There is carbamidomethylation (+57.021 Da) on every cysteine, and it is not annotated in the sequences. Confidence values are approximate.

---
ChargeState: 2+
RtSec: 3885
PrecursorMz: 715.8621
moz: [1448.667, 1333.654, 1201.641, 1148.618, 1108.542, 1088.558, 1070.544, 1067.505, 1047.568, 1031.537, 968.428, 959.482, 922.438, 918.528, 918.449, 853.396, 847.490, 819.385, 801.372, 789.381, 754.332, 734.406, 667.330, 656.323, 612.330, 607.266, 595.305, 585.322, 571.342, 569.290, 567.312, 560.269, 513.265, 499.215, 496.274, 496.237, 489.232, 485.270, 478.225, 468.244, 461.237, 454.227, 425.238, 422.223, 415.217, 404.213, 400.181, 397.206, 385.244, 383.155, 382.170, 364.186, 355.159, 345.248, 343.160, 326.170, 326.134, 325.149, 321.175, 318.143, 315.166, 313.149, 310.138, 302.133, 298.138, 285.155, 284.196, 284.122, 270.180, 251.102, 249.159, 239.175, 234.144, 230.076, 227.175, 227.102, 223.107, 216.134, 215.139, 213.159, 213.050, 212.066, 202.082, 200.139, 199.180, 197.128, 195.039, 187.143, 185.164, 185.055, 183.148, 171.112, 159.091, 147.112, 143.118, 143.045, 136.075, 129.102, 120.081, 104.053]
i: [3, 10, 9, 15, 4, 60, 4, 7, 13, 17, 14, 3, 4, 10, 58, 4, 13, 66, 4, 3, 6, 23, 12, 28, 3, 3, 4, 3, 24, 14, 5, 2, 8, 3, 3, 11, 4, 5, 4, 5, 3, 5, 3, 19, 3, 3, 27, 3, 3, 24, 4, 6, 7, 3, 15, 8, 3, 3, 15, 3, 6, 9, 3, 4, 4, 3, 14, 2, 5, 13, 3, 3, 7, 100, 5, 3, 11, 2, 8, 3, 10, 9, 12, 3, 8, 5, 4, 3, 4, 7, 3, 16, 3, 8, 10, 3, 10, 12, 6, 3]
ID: DNLGLVYSFTSSK, probability 0.99
Calculated monoisotopic mass: 1429.7089 Da
Precursor mass error: +0.5 ppm
Bond coverage: 11 of 12
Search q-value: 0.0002
Measured neutral mass: 1429.710 Da
Order not shown by the fragments: D1-N2
Annotated peaks:
120.081 → immonium F
129.102 → y1-H2O
136.075 → immonium Y
147.112 → y1
185.164 → int LV-CO
202.082 → a2
212.066 → b2-H2O
213.050 → b2-NH3
213.159 → int LV
216.134 → y2-H2O
223.107 → int YS-CO
230.076 → b2
234.144 → y2
251.102 → int YS
270.180 → int GLV
285.155 → int NLG
315.166 → a3
321.175 → y3
325.149 → b3-H2O
326.134 → b3-NH3
343.160 → b3
382.170 → b4-H2O
383.155 → b4-NH3
400.181 → b4
404.213 → y4-H2O
422.223 → y4
485.270 → a5
496.237 → b5-NH3
499.215 → int YSFT
513.265 → b5
569.290 → y5
595.305 → b6-NH3
612.330 → b6
656.323 → y6
801.372 → y7-H2O
819.385 → y7
918.449 → y8
1031.537 → y9
1070.544 → y10-H2O
1088.558 → y10
1201.641 → y11
Further peaks fit a co-eluting peptide: GILTEAIYPEVVK/2 at m/z 716.41, with b2 171.112, b3 284.196, y3 345.248, b4 385.244, y5 571.342, b6 585.322, y6 734.406, y7 847.490, y8 918.528, y9 1047.568, y10 1148.618

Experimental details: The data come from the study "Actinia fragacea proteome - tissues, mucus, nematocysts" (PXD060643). The biological source of the sample is Actinia fragacea. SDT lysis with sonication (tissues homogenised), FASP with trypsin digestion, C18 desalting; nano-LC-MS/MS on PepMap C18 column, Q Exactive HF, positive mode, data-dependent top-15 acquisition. Proteins were cut into peptides with trypsin. The mass spectrometer was Q Exactive HF.